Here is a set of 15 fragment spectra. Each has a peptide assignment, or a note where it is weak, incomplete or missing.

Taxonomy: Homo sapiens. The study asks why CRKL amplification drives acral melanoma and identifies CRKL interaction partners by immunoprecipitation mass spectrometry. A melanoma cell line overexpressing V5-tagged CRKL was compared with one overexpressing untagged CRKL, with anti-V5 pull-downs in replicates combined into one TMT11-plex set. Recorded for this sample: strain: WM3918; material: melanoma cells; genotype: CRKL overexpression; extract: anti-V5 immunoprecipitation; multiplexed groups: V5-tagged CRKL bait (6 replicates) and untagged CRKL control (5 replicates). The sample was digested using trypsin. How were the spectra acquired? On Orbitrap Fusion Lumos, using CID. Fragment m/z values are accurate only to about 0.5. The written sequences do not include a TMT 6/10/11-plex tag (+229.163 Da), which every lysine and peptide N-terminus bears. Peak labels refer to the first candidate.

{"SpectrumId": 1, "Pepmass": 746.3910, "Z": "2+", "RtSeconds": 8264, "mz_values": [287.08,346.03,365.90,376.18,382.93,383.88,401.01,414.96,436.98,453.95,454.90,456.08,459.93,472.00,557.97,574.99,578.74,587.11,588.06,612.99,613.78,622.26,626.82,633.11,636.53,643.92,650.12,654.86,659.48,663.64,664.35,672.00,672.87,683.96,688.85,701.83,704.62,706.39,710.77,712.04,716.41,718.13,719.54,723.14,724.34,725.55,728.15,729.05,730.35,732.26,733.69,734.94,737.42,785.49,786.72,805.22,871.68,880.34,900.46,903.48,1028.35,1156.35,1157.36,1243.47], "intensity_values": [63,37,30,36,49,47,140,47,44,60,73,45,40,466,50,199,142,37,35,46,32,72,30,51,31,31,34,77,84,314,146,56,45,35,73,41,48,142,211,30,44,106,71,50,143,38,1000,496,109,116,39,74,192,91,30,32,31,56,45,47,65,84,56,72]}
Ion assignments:
785.49  b5
900.46  b6 +D
1028.35  b7 +Q
1156.35  b8 +Q
1243.47  b9 +S
574.99  y5-NH3
737.42  precursor-H2O 2+
1157.36  b8 iso1
ID: LLSELDQQSTE, moderate

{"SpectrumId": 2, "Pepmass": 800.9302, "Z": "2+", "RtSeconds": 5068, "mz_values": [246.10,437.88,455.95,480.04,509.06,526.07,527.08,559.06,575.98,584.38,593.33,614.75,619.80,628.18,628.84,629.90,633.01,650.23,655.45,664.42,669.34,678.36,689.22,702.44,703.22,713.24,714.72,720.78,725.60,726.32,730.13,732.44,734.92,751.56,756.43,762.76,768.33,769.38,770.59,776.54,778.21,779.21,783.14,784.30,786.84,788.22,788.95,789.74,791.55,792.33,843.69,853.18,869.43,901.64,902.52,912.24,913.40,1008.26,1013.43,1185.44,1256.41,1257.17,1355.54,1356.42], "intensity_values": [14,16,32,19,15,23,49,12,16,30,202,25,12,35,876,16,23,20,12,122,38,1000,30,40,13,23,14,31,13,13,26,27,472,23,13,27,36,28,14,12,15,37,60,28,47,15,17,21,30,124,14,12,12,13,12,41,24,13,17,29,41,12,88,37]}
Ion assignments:
689.22  y7
593.33  b3 +HIL
912.24  b6 +GFD
1185.44  b9 +TGD
1256.41  b10 +A
628.84  b10 2+
1355.54  b11 +V
678.36  b11 2+
734.92  b12 2+ +L
779.21  b5-H2O
913.40  b6 iso1
1356.42  b11 iso1
ID: HILGFDTGDAVLN, very high

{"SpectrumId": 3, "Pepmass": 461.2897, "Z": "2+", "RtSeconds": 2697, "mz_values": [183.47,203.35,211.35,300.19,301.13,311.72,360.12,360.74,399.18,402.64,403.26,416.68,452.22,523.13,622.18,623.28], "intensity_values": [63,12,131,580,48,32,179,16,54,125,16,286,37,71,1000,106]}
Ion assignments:
300.19  y3 +PLA
399.18  y4 +V
523.13  b3 +HGV
622.18  b4 +V
311.72  b4 2+
360.12  b5 2+ +P
416.68  b6 2+ +L
452.22  precursor-H2O 2+
623.28  b4 iso1
ID: HGVVPLA, very high

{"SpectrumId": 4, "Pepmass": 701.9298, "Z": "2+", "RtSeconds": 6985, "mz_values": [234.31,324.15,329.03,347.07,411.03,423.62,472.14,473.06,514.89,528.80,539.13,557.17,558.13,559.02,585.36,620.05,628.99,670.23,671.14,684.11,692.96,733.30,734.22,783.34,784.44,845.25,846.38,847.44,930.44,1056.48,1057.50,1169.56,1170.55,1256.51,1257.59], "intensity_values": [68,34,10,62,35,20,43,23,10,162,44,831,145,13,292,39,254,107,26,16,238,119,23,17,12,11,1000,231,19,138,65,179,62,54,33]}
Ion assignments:
347.07  y3 +LSQ
557.17  y5 +PI
670.23  y6 +L
783.34  y7 +L
930.44  y8 +F
620.05  b4
733.30  b5 +L
846.38  b6 +L
1056.48  b8 +PI
1169.56  b9 +L
1256.51  b10 +S
329.03  y3-H2O
539.13  y5-H2O
692.96  precursor-H2O 2+
558.13  y5 iso1
671.14  y6 iso1
734.22  b5 iso1
847.44  b6 iso1
1057.50  b8 iso1
1170.55  b9 iso1
1257.59  b10 iso1
ID: TAAFLLPILSQ, very high

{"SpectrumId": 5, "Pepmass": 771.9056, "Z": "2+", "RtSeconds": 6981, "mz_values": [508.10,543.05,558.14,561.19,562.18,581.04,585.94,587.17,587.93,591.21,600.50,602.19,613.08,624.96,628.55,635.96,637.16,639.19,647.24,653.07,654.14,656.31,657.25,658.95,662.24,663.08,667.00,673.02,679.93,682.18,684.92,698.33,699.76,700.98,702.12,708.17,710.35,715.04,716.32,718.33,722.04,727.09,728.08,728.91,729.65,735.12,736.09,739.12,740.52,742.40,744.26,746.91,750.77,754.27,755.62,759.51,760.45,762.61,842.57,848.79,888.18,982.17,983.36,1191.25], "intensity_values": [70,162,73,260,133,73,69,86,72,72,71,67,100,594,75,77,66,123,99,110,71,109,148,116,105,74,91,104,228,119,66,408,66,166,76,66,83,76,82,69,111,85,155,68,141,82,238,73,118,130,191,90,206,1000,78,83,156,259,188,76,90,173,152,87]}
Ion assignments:
585.94  y5
700.98  y6 +D
982.17  y9 +PAI
561.19  b3 +AFI
842.57  b6 +PAI
762.61  precursor-H2O 2+
702.12  y6 iso1
ID: AFIPAIDSFGFE, moderate

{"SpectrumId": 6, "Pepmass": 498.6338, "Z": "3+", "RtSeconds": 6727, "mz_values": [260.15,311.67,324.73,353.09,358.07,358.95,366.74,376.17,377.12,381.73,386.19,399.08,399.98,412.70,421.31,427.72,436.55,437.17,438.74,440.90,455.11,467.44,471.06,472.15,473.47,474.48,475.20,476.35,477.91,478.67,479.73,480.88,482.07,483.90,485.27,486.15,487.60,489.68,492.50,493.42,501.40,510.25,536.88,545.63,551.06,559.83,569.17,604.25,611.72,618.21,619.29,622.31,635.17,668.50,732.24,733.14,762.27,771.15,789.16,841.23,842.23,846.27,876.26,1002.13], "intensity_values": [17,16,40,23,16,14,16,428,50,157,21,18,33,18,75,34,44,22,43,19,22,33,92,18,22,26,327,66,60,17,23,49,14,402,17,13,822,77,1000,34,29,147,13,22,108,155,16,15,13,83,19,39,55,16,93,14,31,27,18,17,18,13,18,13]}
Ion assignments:
376.17  y1 +K
475.20  y2 +V
622.31  y3 +F
353.09  y4 2+ +T[Dehydrated]
762.27  y5 +G
381.73  y5 2+
438.74  y6 2+ +N
471.06  b2 +QI
618.21  b3 +F
732.24  b4 +N
436.55  b6 2+ +GT[Dehydrated]
510.25  b7 2+ +F
386.19  b5-H2O 2+
427.72  b6-H2O 2+
551.06  b8-H2O 2+ or b8-NH3 2+
559.83  b8 2+ or y8-H2O 2+
492.50  precursor-H2O 3+
377.12  y1 iso1
472.15  b2 iso1
476.35  y2 iso1
619.29  b3 iso1
733.14  b4 iso1
ID: QIFNGT[Dehydrated]FVK, high

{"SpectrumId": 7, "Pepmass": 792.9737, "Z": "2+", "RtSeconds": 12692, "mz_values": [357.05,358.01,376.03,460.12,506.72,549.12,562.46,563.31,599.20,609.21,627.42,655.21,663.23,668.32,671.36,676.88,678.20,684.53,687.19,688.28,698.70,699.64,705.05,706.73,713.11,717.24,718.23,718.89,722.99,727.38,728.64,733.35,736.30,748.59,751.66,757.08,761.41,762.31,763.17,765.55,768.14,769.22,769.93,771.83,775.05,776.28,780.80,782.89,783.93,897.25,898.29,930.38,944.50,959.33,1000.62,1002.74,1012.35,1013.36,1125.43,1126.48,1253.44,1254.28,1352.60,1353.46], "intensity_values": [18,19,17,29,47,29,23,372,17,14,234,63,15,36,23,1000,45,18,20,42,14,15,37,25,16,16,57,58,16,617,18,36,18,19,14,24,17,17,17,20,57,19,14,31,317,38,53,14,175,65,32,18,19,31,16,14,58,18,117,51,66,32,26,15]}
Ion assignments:
460.12  y4
688.28  y6 +DI
655.21  b4
768.14  b5 +L
897.25  b6 +E
1012.35  b7 +D
1125.43  b8 +I
1253.44  b9 +Q
1352.60  b10 +V
627.42  a4
783.93  precursor-H2O 2+
769.22  b5 iso1
898.29  b6 iso1
1013.36  b7 iso1
1126.48  b8 iso1
1254.28  b9 iso1
1353.46  b10 iso1
ID: LQAILEDIQVTL, high

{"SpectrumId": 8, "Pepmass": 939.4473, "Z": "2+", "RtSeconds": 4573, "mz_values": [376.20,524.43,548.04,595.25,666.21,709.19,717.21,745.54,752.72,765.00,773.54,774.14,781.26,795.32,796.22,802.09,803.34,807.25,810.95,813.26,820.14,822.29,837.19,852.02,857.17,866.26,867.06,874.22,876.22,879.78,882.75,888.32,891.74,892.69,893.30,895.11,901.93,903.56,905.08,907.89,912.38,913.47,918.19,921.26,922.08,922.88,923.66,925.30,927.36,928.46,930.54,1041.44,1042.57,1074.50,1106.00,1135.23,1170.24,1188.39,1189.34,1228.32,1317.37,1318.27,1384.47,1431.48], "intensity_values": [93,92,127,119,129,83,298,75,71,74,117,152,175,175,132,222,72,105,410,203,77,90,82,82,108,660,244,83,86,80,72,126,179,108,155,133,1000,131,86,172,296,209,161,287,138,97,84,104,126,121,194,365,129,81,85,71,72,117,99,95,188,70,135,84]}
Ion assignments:
837.19  y8
595.25  b3 +HDI
666.21  b4 +A
813.26  b5 +F
912.38  b6 +V
1041.44  b7 +E
1188.39  b8 +F
1317.37  b9 +E
1431.48  b10 +N
866.26  b13 2+ +DGQ
901.93  b14 2+ +A
820.14  y8-NH3
795.32  b5-H2O
1170.24  b8-H2O
930.54  precursor-H2O 2+
913.47  b6 iso1
1042.57  b7 iso1
1189.34  b8 iso1
1318.27  b9 iso1
ID: HDIAFVEFENDGQAG, very high

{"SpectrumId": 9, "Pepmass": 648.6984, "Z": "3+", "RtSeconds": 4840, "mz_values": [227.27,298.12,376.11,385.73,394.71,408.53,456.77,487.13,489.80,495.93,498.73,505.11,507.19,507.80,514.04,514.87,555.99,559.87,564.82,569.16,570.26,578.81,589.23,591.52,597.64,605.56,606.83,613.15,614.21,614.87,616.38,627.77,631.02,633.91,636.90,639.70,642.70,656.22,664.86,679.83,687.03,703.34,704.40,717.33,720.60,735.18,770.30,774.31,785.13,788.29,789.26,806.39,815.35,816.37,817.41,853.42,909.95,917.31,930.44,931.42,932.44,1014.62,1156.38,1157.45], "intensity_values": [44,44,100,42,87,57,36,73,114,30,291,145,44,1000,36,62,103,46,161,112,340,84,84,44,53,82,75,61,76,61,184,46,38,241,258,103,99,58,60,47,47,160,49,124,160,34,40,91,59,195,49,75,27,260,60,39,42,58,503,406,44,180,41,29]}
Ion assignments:
376.11  y1 +K
616.38  y3 +E[Dehydrated]E
717.33  y4 +T
788.29  y5 +A
394.71  y5 2+
917.31  y6 +E
507.80  y7 2+ +P
564.82  y8 2+ +N
589.23  b3 +IFV
703.34  b5 +GG
816.37  b6 +L
930.44  b7 +N
578.81  b9 2+ +PE
614.21  b10 2+ +A
664.86  b11 2+ +T
720.60  b12 2+ +E[Dehydrated]
487.13  y2-H2O
770.30  y5-H2O
498.73  y7-H2O 2+
456.77  b7-H2O 2+
570.26  b9-H2O 2+
505.11  y2 or b8-H2O 2+
642.70  precursor-H2O 3+
704.40  b5 iso1
789.26  y5 iso1
817.41  b6 iso1
ID: IFVGGLNPEATE[Dehydrated]EK, moderate or IFVGGLNPEAT[Dehydrated]EEK, very low
Positional isomers that this scan does not fully resolve.

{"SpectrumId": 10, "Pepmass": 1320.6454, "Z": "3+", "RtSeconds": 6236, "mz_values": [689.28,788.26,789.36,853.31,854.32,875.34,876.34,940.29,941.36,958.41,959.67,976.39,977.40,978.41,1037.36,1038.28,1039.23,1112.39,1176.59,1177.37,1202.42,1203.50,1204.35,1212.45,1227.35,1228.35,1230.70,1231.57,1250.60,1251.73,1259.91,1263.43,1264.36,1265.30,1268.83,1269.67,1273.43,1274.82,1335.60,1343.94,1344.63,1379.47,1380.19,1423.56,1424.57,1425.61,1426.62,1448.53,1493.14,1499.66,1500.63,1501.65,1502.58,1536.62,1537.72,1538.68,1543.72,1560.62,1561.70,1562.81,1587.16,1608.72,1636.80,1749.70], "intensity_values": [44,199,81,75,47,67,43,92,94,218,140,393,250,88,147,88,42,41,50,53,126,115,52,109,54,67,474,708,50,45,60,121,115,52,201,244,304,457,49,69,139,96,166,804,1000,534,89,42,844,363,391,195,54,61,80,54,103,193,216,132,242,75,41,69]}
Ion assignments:
853.31  y7
940.29  y8 +S
1112.39  y10 +AT
1227.35  y11 +D
1423.56  y13 +PV
1536.62  y14 +I
1230.70  y22 2+
1379.47  y25 2+ +APE
689.28  b5
788.26  b6 +V
875.34  b7 +S
976.39  b8 +T
1202.42  b10 +PE
1273.43  b11 +A
1499.66  b13 +PE
1176.59  b20 2+
1212.45  b21 2+ +A
1268.83  b22 2+ +I
1424.57  b25 2+ +PVD
958.41  b8-H2O
789.36  b6 iso1
854.32  y7 iso1
876.34  b7 iso1
977.40  b8 iso1
1203.50  b10 iso1
ID: EASTAVSTPEAPEPPSQEQWAIPVDATSPVGDFYR as its M+1 isotope, high

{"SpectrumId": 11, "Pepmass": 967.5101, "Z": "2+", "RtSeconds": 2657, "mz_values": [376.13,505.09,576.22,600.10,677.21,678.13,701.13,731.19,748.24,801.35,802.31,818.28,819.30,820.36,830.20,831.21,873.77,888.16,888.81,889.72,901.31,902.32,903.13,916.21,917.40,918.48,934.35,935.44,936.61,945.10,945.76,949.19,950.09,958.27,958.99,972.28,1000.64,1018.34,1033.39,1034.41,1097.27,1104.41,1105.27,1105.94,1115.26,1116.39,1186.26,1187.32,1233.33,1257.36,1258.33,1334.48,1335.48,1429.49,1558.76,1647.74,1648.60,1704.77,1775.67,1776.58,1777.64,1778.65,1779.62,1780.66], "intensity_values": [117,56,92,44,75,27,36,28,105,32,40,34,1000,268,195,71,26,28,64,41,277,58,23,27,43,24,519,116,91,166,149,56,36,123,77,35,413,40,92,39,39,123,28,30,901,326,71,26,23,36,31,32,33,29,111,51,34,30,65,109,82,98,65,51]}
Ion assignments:
376.13  y1 +K
505.09  y2 +E
576.22  y3 +A
677.21  y4 +T
748.24  y5 +A
819.30  y6 +A
934.35  y7 +D
1033.39  y8 +V
1104.41  y9 +A
1334.48  y11 +TE
1647.74  y14 +E[Dehydrated]TT
600.10  b4
701.13  b5 +T
830.20  b6 +E
901.31  b7 +A
1115.26  b9 +VD
1257.36  b11 +AA
1429.49  b13 +TA
1558.76  b14 +E
731.19  y5-NH3
801.35  y6-H2O
917.40  y7-NH3
1097.27  b9-H2O
972.28  a8
958.27  precursor-H2O 2+
678.13  y4 iso1
820.36  y6 iso1
831.21  b6 iso1
902.32  b7 iso1
918.48  y7-NH3 iso1
935.44  y7 iso1
1034.41  y8 iso1
1105.27  y9 iso1
1116.39  b9 iso1
1258.33  b11 iso1
1335.48  y11 iso1
1648.60  y14 iso1
ID: GE[Dehydrated]TTTEAVDAATAEK, very low or GET[Dehydrated]TTEAVDAATAEK, very low or GETT[Dehydrated]TEAVDAATAEK, very low or GETTT[Dehydrated]EAVDAATAEK, very low
Positional isomers that this scan does not fully resolve.

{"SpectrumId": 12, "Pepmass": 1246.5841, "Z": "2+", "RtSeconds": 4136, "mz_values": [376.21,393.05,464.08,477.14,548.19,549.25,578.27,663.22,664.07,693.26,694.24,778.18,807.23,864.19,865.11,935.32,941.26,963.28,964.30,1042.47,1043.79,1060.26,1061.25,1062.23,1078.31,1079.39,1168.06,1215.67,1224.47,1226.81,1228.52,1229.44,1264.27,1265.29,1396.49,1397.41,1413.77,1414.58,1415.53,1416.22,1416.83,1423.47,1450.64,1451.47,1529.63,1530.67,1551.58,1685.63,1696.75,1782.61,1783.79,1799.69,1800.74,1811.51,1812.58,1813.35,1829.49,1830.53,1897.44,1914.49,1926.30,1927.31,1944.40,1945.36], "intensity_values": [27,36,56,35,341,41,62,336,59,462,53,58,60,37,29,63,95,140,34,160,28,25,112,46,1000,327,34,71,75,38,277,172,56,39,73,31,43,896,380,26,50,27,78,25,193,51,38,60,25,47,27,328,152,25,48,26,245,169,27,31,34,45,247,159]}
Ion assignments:
376.21  y1 +K
477.14  y2 +T
548.19  y3 +A
663.22  y4 +D
778.18  y5 +D
941.26  y6 +Y
1042.47  y7 +T
1228.52  y8 +W
1414.58  y10 +GE
1529.63  y11 +D
1685.63  y13 +GV
1799.69  y14 +N
393.05  b1 +Y
464.08  b2 +A
578.27  b3 +N
693.26  b4 +D
807.23  b5 +N
864.19  b6 +G
963.28  b7 +V
1078.31  b8 +D
1264.27  b10 +GE
1450.64  b11 +W
1551.58  b12 +T
1829.49  b14 +YD
1944.40  b15 +D
1396.49  y10-H2O
1782.61  y14-NH3
1060.26  b8-H2O
1061.25  b8-NH3
1696.75  b13-H2O
1811.51  b14-H2O
1812.58  b14-NH3
935.32  a7
549.25  y3 iso1
664.07  y4 iso1
694.24  b4 iso1
964.30  b7 iso1
1062.23  b8-NH3 iso1
1079.39  b8 iso1
1229.44  y8 iso1
1265.29  b10 iso1
1415.53  y10 iso1
1451.47  b11 iso1
1530.67  y11 iso1
1783.79  y14-NH3 iso1
1800.74  y14 iso1
1830.53  b14 iso1
1945.36  b15 iso1
ID: YANDNGVDGEWTYDDATK, very high

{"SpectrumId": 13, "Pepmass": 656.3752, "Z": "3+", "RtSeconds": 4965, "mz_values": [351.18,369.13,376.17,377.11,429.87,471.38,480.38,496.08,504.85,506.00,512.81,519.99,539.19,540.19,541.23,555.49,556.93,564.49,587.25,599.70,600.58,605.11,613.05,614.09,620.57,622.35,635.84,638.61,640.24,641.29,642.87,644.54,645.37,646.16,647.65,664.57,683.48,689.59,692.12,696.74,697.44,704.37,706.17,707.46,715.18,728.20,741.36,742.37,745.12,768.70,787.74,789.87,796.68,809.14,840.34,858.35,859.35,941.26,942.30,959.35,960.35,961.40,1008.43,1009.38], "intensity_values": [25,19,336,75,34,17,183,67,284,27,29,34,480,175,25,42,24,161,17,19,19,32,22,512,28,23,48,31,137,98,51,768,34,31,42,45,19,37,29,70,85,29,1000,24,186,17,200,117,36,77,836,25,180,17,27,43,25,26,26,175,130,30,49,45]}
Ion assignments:
376.17  y1 +K
539.19  y2 +Y
640.24  y3 +T
741.36  y4 +T
1008.43  y7 +PAV
504.85  y7 2+
858.35  b6
959.35  b7 +T
480.38  b7 2+
564.49  b9 2+ +PA
614.09  b10 2+ +V
715.18  b12 2+ +TT
796.68  b13 2+ +Y
377.11  y1 iso1
540.19  y2 iso1
742.37  y4 iso1
859.35  b6 iso1
960.35  b7 iso1
ID: IDASELTPAVTTYK, very high

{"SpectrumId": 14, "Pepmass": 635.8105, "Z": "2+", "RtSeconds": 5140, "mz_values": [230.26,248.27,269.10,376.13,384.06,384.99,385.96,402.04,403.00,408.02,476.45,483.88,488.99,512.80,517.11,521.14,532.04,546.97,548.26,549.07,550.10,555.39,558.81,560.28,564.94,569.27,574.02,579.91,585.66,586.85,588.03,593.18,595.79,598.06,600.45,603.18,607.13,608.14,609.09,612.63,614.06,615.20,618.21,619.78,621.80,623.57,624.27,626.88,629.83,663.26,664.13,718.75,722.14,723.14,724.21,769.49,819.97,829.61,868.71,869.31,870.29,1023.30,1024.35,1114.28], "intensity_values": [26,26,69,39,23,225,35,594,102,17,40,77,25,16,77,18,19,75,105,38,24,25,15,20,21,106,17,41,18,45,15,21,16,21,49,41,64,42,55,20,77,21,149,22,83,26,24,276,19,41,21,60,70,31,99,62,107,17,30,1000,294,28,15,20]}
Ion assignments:
402.04  y4
607.13  b3 +TLY
722.14  b4 +D
869.31  b5 +F
1023.30  b7 +PG
384.06  y4-H2O
384.99  y4-NH3
626.88  precursor-H2O 2+
385.96  y4-NH3 iso1
403.00  y4 iso1
723.14  b4 iso1
870.29  b5 iso1
1024.35  b7 iso1
ID: TLYDFPGND, high

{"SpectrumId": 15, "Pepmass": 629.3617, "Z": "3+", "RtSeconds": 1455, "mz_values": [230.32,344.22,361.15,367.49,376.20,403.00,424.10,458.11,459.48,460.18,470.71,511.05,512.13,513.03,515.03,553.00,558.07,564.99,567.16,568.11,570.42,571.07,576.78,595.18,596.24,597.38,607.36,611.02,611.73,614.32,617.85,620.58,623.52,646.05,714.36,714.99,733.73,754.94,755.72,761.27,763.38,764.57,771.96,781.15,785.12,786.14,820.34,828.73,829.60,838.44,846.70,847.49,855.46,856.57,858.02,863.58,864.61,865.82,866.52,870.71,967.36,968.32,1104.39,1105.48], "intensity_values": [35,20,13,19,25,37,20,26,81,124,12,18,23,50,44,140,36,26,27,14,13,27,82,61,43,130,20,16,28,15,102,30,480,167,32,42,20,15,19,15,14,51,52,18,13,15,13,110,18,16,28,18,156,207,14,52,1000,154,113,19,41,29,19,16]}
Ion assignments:
376.20  y1 +K
460.18  y4 2+ +ANK
553.00  y6 2+ +GE
646.05  y7 2+ +W
714.36  y8 2+ +H
344.22  b1 +N
458.11  b2 +N
595.18  b3 +H
967.36  b6 +WGE
576.78  b8 2+ +AN
968.32  b6 iso1
ID: NNHWGEANKK as its M+1 isotope, very high